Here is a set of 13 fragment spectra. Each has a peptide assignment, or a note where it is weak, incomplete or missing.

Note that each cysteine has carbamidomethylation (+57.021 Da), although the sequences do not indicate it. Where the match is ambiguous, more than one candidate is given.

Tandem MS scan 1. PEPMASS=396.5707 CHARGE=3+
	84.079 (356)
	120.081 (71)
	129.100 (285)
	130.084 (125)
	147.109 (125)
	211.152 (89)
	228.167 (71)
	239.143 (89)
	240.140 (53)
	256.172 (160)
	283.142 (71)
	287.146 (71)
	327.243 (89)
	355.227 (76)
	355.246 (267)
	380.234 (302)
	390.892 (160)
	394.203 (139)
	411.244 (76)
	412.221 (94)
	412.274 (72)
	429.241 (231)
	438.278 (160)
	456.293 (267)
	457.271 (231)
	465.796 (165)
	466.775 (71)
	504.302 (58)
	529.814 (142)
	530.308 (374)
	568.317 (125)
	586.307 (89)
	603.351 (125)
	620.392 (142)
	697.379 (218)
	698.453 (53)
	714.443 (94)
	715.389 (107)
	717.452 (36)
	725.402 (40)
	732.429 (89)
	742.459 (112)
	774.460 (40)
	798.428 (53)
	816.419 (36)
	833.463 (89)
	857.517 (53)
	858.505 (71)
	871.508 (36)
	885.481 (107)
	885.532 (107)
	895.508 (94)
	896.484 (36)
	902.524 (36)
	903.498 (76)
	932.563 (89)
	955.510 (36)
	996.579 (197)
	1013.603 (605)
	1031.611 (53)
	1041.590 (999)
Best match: RVVTFRPGQK
Reliability: 0.99
Other contenders: none
Monoisotopic mass: 1186.6935 Da
Mass error: -2.7 ppm
Intensity explained: 54%
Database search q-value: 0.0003
Protein's organism: Escherichia coli
Peak assignments: 1041.590 -> b9+; 1013.603 -> y9-H2O+; 84.079 -> immonium K-NH3; 380.234 -> b6++; 355.246 -> b3+; 456.293 -> b4+; 429.241 -> y4+; 457.271 -> b8++; 256.172 -> b2+; 390.892 -> parent-NH3+++; 438.278 -> b4-H2O+; 568.317 -> y5-NH3+; 603.351 -> b5+; 715.389 -> y6-NH3+; 412.221 -> y4-NH3+; 732.429 -> y6+; 833.463 -> y7+; 120.081 -> immonium F; 283.142 -> internal PGQ; 466.775 -> y8++; 1031.611 -> y9+

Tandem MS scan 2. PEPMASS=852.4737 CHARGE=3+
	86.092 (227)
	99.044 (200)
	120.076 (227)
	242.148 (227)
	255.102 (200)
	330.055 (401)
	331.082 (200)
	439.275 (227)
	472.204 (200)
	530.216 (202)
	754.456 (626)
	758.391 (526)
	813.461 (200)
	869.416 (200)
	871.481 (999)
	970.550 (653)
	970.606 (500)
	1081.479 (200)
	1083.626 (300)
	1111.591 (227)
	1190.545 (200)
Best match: IQTIDEIQSTETLIVLQNPIMR
Reliability: 0.60
Other contenders: none
Peak assignments: 871.481 -> y7+; 970.550 -> y8+; 758.391 -> y6+; 1083.626 -> y9+; 242.148 -> b2+

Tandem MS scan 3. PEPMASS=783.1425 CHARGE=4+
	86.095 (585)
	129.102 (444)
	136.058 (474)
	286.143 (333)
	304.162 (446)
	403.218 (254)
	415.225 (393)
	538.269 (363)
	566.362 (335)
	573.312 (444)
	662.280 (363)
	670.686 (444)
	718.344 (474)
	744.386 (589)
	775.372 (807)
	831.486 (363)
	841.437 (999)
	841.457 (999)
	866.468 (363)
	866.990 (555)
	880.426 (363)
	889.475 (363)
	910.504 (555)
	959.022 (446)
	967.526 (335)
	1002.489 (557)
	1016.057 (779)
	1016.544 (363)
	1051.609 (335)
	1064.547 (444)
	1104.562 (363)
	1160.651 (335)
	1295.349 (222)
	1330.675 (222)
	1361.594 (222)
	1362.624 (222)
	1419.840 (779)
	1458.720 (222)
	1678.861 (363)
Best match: AIM(+15.99)ASDLGLNPNSAGS(+79.97)DIRVPLPPLTEER
Reliability: 0.80
Other contenders: AIM(+15.99)ASDLGLNPNS(+79.97)AGSDIRVPLPPLTEER (0.10)
The peaks do not settle the modification site.
Protein's organism: Escherichia coli
Peak assignments (top candidate): 841.437 -> y7+; 775.372 -> b8+; 1419.840 -> y12+; 744.386 -> y6+; 86.095 -> immonium L/I; 1002.489 -> b10+; 718.344 -> b7+; 304.162 -> y2+; 866.468 -> y16-H3PO4++

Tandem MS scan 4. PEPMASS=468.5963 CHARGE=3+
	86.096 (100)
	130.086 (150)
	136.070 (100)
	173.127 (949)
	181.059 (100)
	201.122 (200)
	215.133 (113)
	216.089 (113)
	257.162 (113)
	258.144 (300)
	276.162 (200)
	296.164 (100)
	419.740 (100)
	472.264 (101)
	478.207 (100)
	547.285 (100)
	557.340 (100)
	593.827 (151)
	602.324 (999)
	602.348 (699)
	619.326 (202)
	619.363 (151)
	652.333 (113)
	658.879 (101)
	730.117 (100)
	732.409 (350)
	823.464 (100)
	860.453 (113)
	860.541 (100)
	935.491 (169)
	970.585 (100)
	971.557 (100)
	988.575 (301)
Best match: SISQQKITLEEK
Reliability: 0.90
Other contenders: none
Monoisotopic mass: 1402.7668 Da
Mass error: +0.2 ppm
Intensity explained: 57%
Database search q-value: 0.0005
Protein's organism: Escherichia coli
Peak assignments: 602.324 -> y10++; 173.127 -> a2+; 732.409 -> y6+; 988.575 -> y8+; 258.144 -> y2-H2O+; 619.326 -> y5+; 201.122 -> b2+; 593.827 -> y10-NH3++; 130.086 -> y1-NH3+; 658.879 -> y11++; 86.096 -> immonium L/I; 971.557 -> y8-NH3+

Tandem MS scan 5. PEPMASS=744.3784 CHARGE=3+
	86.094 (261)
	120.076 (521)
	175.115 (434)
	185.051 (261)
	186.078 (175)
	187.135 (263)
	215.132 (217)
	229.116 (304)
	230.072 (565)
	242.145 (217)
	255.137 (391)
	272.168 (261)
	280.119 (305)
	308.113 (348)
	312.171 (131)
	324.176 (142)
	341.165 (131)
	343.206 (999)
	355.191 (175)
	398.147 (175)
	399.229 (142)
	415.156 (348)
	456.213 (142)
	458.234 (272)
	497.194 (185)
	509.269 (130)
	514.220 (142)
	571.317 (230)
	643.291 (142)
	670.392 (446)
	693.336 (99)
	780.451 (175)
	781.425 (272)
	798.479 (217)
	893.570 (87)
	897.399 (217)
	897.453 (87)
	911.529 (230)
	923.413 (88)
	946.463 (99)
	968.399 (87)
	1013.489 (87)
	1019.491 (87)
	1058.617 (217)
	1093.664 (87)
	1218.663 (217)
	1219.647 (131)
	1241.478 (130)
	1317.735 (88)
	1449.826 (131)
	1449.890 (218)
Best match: DNANVTIDAVCFIQVIDAPR
Reliability: 0.99
Other contenders: none
Monoisotopic mass: 2230.1052 Da
Mass error: +3.7 ppm
Intensity explained: 36%
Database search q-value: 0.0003
Protein's organism: Escherichia coli
Peak assignments: 343.206 -> y3+; 670.392 -> y6+; 415.156 -> b4+; 458.234 -> y4+; 781.425 -> y7-NH3+; 86.094 -> immonium L/I; 272.168 -> y2+; 571.317 -> y5+; 911.529 -> y8+; 897.399 -> b9-NH3+; 1058.617 -> y9+; 497.194 -> b5-NH3+; 514.220 -> b5+; 1013.489 -> b10+

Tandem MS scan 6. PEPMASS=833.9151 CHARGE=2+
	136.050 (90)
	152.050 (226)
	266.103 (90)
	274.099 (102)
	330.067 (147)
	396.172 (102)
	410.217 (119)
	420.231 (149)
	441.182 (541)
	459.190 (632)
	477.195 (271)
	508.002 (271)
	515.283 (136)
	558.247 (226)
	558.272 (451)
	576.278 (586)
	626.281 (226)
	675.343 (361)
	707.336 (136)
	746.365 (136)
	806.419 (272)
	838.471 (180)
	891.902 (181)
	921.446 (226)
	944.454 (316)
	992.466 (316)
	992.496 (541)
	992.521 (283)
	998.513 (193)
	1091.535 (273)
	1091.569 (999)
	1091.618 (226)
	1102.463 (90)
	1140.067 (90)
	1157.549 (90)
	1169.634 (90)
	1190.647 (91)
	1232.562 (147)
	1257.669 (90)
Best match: (-17.03)-QYTTVVADTGDIAAMK
Reliability: 0.90
Other contenders: none
Monoisotopic mass: 1665.7920 Da
Mass error: +14.2 ppm
Intensity explained: 33%
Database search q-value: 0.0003
Protein's organism: Escherichia coli
Peak assignments: 459.190 -> b4-H2O+; 675.343 -> b6+; 944.454 -> b9-H2O+; 992.466 -> y10+; 1091.535 -> y11+; 806.419 -> y8+; 477.195 -> b4+; 558.247 -> b5-H2O+; 921.446 -> y9+; 420.231 -> y4+; 746.365 -> b7+

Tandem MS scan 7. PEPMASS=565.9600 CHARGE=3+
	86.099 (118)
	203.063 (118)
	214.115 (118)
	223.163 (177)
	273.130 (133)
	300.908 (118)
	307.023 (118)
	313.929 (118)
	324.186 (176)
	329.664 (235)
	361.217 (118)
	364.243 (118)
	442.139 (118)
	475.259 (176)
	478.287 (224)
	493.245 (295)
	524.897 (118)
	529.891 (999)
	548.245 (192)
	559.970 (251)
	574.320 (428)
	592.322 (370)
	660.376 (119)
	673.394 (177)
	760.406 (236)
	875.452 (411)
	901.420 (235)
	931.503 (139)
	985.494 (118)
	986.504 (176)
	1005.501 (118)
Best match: HIINNTQDSVVNVDK
Reliability: 0.99
Other contenders: none
Monoisotopic mass: 1694.8588 Da
Mass error: -0.3 ppm
Intensity explained: 49%
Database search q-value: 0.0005
Protein's organism: Escherichia coli
Peak assignments: 574.320 -> y5+; 875.452 -> y8+; 592.322 -> b5+; 493.245 -> y9-H2O++; 559.970 -> parent-H2O+++; 760.406 -> y7+; 478.287 -> b4+; 673.394 -> y6+; 475.259 -> y4+; 986.504 -> y9-NH3+; 86.099 -> immonium L/I; 361.217 -> y3+; 364.243 -> b3+; 985.494 -> y9-H2O+

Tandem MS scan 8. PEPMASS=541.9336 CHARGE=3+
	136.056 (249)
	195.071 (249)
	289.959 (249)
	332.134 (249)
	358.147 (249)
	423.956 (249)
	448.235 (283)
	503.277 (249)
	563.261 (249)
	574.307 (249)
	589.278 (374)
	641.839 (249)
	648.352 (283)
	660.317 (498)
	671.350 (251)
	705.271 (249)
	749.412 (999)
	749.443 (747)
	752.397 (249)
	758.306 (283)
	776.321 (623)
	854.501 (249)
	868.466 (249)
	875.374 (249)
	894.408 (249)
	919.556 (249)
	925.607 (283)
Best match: S(+79.97)HDALTAVTSLSVDK
Reliability: 0.85
Other contenders: none
Monoisotopic mass: 1622.7553 Da
Mass error: +14.6 ppm
Intensity explained: 26%
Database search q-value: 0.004
Protein's organism: Escherichia coli
Peak assignments: 749.412 -> y7+; 448.235 -> y4+; 648.352 -> y6+; 758.306 -> b7-H2O+; 705.271 -> b6+; 875.374 -> b8+

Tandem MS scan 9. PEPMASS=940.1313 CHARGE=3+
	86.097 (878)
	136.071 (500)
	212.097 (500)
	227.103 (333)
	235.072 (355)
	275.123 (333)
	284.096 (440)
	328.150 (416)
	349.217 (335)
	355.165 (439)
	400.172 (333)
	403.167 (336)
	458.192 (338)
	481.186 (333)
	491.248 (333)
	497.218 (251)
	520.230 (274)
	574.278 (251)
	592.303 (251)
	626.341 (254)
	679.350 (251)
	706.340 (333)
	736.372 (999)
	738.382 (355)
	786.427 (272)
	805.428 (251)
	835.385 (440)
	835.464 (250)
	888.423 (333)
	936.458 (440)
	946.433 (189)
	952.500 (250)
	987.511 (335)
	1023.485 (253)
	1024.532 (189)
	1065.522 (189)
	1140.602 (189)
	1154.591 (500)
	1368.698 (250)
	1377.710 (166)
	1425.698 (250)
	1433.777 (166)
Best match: GYLMSGDLVIVTQGDVM(+15.99)STVGSTNTTR
Reliability: 0.55
Other contenders: none
Peak assignments: 736.372 -> y7+; 86.097 -> immonium L/I; 936.458 -> b9+; 491.248 -> y4+; 592.303 -> y5+; 679.350 -> y6+; 1377.710 -> b13+

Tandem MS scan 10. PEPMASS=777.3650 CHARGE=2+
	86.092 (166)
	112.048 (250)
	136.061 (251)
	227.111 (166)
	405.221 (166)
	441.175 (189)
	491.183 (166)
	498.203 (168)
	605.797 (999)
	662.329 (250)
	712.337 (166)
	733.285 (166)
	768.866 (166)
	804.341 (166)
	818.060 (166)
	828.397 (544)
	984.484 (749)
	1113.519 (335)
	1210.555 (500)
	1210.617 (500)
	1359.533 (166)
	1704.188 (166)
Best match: DDLPEGVYNEQFK
Reliability: 0.90
Other contenders: none
Monoisotopic mass: 1552.7046 Da
Mass error: +7.0 ppm
Intensity explained: 54%
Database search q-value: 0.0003
Protein's organism: Escherichia coli
Peak assignments: 605.797 -> y10++; 984.484 -> y8+; 828.397 -> y6+; 1210.555 -> y10+; 1113.519 -> y9+; 662.329 -> y11++; 405.221 -> y3-NH3+

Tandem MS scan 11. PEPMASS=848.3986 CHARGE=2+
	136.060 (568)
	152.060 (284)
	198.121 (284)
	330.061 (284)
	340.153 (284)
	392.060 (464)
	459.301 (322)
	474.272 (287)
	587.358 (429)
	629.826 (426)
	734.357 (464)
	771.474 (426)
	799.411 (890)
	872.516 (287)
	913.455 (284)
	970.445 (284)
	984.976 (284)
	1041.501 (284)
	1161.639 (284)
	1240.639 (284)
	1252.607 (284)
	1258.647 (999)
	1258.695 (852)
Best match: GS(+79.97)VNPECTLAQLGAAK
Reliability: 0.90
Other contenders: none
Monoisotopic mass: 1694.7699 Da
Mass error: +7.5 ppm
Intensity explained: 46%
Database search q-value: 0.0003
Protein's organism: Escherichia coli
Peak assignments: 1258.647 -> y12+; 799.411 -> parent-H3PO4++; 587.358 -> y6+; 629.826 -> y12++; 771.474 -> y8+; 459.301 -> y5+; 872.516 -> y9+; 1240.639 -> y12-H2O+; 1252.607 -> b12-H3PO4+

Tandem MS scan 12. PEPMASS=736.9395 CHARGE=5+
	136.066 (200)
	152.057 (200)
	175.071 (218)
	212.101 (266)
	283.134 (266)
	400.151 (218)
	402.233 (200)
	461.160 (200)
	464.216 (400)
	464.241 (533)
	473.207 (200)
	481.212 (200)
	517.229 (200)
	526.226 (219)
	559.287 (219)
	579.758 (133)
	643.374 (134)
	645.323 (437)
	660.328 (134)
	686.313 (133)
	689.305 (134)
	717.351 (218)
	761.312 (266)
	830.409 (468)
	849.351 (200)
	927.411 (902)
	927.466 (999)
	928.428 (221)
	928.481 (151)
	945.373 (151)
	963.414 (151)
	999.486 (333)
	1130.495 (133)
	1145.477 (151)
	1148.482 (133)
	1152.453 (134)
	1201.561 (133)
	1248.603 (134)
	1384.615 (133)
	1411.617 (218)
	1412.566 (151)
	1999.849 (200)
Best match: SSEGGVFNNAAQVWNHTFYWNCLAPNAGGEPTGK
Reliability: 0.60
Other contenders: none
Peak assignments: 927.466 -> y10+; 830.409 -> y9+; 645.323 -> y7+; 761.312 -> b8-NH3+; 526.226 -> internal PNAGGE; 175.071 -> b2+; 400.151 -> b5-H2O+; 402.233 -> y4+; 461.160 -> internal WNC; 517.229 -> b6+; 963.414 -> b10+; 1145.477 -> b12-NH3+; 1201.561 -> y21-H2O++

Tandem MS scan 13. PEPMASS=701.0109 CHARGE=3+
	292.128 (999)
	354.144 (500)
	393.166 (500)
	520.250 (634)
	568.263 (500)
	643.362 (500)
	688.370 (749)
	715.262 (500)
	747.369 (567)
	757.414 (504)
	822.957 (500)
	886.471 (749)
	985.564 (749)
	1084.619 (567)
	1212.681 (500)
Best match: TS(+79.97)STGLVYQVVEAGKGEAPK
Reliability: 0.50
Other contenders: TSS(+79.97)TGLVYQVVEAGKGEAPK (0.20); TSST(+79.97)GLVYQVVEAGKGEAPK (0.10); T(+79.97)SSTGLVYQVVEAGKGEAPK (0.05)
The peaks do not settle the modification site.
Protein's organism: Escherichia coli
Peak assignments (top candidate): 688.370 -> y13++; 886.471 -> y9+; 1084.619 -> y11+; 757.414 -> y8+; 822.957 -> y16++; 1212.681 -> y12+

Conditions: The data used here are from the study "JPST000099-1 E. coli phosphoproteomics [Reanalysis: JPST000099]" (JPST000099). The sample is from Escherichia coli. The protease used was trypsin. MS/MS acquired on TripleTOF 5600.